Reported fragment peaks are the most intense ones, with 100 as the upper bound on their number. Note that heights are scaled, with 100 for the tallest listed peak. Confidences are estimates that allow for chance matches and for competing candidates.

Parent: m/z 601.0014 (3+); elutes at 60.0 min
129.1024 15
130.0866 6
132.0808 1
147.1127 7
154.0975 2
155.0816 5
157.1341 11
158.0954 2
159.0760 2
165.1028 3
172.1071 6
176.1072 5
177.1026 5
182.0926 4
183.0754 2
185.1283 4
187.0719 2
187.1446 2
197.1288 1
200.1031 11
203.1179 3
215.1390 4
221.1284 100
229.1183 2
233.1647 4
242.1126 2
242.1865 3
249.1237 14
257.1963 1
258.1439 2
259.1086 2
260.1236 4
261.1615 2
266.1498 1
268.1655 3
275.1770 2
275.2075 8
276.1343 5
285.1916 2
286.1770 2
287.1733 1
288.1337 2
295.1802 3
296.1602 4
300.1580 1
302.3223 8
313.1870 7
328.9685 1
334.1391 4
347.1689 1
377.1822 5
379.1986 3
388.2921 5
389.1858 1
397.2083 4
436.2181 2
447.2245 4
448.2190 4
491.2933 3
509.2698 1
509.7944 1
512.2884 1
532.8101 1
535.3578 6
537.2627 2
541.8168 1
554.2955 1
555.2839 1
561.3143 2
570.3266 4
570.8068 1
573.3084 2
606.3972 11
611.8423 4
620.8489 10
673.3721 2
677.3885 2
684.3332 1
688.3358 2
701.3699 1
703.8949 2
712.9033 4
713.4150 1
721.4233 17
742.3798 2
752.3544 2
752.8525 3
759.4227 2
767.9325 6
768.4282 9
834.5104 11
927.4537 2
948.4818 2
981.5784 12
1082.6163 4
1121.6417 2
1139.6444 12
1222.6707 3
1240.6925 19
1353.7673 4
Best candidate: TFQAITGTFLDAFLKK [high]
Modifications: none
Elemental formula: C86H133N19O23
Theoretical neutral mass: 1799.9822 Da
Matched intensity: 79%
Cleavages seen: 14 of 15
Protein match: Annexin family protein/ alpha-14 giardin (QR46_1529, A0A132NWP7)
Position in protein: 64-79
Measured neutral mass: 1799.982 Da
Peak labels: y1+ (147.11); y2+ (275.21); y3+ (388.29); y4+ (535.36); y5+ (606.40); y6+ (721.42); y7+ (834.51); y8+ (981.58); y8++ (491.29); y9+ (1082.62); y9++ (541.82); y10+ (1139.64); y10++ (570.33); y11+ (1240.69); y11++ (620.85); y12+ (1353.77); y12++ (677.39); y13++ (712.90); b2+ (249.12); b3+ (377.18); b4+ (448.22); y1-H2O+ (129.10); y1-NH3+ (130.09); y2-H2O+ (257.20); y9-H2O++ (532.81); y10-H2O+ (1121.64); y11-H2O+ (1222.67); y11-H2O++ (611.84); y14-H2O++ (767.93); y14-NH3++ (768.43); b7-H2O+ (701.37); a2+ (221.13); int AI-CO (157.13); int TG (159.08); int QA-CO (172.11); int AI (185.13); int DA (187.07); int IT-CO (187.14); int IT-H2O (197.13); int QA (200.10); int IT (215.14); int LD (229.12); int FL-CO (233.16); int TGT-H2O (242.11); int LK (242.19); int TGT (260.12); int FL (261.16); int AIT-H2O (268.17); int FQ (276.13); int AIT (286.18); int LDA (300.16); int QAI (313.19); int DAF (334.14); int FQA (347.17); int FLDA (447.22)

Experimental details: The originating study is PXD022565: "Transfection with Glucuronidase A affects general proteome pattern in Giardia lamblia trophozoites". Sample: Giardia duodenalis assemblage B. Sample conditions: strain: WBC6; material: trophozoites; genotype: wild type (untransfected); medium: modified TYI-S-33. The protein sample was treated with trypsin for digestion. The instrument in this experiment was Q Exactive HF; ions were fragmented by HCD.